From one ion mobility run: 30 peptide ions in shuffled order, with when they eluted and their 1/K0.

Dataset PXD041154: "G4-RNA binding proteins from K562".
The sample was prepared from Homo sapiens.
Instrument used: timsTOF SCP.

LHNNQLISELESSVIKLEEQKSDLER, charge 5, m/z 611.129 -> 1/K0 0.861, RT 40.3 min
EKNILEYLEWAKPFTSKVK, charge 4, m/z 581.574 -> 1/K0 0.815, RT 36.5 min
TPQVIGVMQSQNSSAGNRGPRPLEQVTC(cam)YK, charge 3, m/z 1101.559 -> 1/K0 1.099, RT 23.7 min
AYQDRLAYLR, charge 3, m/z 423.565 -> 1/K0 0.738, RT 20.3 min
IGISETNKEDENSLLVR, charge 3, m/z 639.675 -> 1/K0 0.863, RT 21.9 min
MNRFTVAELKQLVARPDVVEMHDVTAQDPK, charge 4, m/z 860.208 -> 1/K0 1.061, RT 30.9 min
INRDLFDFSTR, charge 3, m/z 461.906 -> 1/K0 0.771, RT 27.7 min
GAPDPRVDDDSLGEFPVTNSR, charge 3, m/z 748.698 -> 1/K0 0.880, RT 24.7 min
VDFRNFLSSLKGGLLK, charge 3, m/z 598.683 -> 1/K0 0.851, RT 41.6 min
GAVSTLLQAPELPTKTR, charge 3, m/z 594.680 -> 1/K0 0.879, RT 27.0 min
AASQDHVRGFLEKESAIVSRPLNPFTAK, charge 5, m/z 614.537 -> 1/K0 0.929, RT 30.1 min
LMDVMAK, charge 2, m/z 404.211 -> 1/K0 0.747, RT 18.8 min
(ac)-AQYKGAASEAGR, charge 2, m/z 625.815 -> 1/K0 0.906, RT 12.8 min
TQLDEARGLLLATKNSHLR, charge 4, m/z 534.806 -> 1/K0 0.807, RT 26.0 min
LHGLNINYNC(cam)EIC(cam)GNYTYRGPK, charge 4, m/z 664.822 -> 1/K0 0.903, RT 24.8 min
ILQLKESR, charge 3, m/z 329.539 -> 1/K0 0.693, RT 13.7 min
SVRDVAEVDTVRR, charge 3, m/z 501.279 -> 1/K0 0.796, RT 13.3 min
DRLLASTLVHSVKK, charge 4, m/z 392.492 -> 1/K0 0.715, RT 18.3 min
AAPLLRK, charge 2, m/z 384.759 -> 1/K0 0.731, RT 16.4 min
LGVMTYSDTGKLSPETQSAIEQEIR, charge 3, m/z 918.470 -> 1/K0 0.995, RT 30.3 min
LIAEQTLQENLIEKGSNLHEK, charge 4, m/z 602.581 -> 1/K0 0.832, RT 25.9 min
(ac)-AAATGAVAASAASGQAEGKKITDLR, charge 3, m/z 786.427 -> 1/K0 1.022, RT 25.2 min
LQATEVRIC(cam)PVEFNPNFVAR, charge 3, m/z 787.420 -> 1/K0 0.917, RT 31.9 min
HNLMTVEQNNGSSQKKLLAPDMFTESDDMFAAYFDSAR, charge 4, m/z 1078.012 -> 1/K0 1.015, RT 39.7 min
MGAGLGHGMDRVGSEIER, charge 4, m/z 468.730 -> 1/K0 0.807, RT 18.9 min
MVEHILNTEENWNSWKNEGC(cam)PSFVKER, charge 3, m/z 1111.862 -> 1/K0 1.103, RT 27.8 min
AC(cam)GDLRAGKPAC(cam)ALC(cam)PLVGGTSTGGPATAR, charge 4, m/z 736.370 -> 1/K0 0.991, RT 21.5 min
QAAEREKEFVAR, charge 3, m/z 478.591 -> 1/K0 0.747, RT 9.7 min
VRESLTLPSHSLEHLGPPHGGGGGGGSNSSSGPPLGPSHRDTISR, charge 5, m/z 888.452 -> 1/K0 1.049, RT 19.2 min
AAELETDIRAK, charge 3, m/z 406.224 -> 1/K0 0.716, RT 14.6 min